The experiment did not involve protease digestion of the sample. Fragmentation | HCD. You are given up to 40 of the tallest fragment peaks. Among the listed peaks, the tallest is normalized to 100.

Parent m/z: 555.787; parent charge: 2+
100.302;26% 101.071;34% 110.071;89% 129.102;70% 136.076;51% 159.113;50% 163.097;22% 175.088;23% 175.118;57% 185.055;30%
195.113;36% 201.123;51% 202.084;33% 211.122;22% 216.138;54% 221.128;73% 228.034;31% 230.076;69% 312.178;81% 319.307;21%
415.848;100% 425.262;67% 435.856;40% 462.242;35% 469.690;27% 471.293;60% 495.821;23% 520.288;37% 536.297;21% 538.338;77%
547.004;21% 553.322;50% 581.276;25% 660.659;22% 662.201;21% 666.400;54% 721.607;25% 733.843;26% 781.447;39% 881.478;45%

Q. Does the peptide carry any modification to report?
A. None.

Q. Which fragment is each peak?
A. 175.118 y1, 312.178 y2, 425.262 y3, 553.322 y4, 666.400 y5, 881.478 y7, 230.076 b2, 536.297 y4-NH3, 202.084 a2, 101.071 immonium Q, 110.071 immonium H

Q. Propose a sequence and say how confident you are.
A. DNTNLQIHR
Reliability: secure